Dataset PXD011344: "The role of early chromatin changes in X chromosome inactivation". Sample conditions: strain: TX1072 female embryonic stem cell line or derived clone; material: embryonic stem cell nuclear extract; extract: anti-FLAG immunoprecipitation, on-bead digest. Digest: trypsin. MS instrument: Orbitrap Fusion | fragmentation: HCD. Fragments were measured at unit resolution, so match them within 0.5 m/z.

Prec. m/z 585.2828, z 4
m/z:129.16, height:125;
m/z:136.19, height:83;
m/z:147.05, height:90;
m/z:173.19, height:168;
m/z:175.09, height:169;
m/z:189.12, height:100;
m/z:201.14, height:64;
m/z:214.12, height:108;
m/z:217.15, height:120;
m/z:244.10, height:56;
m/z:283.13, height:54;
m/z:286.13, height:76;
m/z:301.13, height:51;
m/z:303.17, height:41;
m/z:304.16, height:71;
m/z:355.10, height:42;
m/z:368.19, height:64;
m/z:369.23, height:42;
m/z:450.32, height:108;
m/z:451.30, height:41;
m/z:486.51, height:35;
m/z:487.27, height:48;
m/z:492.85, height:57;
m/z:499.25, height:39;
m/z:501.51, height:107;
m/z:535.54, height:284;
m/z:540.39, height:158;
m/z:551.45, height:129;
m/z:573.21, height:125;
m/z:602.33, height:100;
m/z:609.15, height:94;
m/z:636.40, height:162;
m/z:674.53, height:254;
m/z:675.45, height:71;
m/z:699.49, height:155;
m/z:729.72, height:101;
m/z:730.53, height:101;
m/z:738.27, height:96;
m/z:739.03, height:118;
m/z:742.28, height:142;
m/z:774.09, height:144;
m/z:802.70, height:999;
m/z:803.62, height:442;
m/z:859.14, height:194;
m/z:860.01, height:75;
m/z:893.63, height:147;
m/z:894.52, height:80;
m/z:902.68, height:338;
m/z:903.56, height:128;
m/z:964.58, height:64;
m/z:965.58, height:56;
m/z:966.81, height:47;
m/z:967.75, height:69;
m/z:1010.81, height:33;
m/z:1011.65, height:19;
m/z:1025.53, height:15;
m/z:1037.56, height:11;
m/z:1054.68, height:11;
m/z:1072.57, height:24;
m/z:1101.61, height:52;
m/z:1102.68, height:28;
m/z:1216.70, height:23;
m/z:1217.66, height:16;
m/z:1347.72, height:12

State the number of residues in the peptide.
Residues: 23.

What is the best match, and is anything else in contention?
  GSSSSESLGAQMDHAGTVSVFKR (confidence 99%)

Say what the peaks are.
802.70 = y15++ or b17++, 902.68 = y17++, 535.54 = y15+++, 674.53 = y12++, 859.14 = y16++, 175.09 = y1, 636.40 = y5, 893.63 = y8, 774.09 = y14++, 551.45 = y10++, 573.21 = y16+++, 214.12 = b3-H2O, 450.32 = y3, 602.33 = y17+++, 738.27 = y13++, 609.15 = y11++, 894.52 = y8 13C, 286.13 = y2-NH3, 964.58 = y9, 492.85 = y13+++, 1101.61 = y10, 301.13 = b4-H2O, 451.30 = y3 13C, 303.17 = y2, 1010.81 = y19++, 1102.68 = y10 13C, 1216.70 = y11, 1217.66 = y11 13C, 1347.72 = y12

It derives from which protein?
Uncharacterized protein C19orf47 homolog (Q8R3Y5), residues 385 to 407 (not unique: other genes encoding it, 1).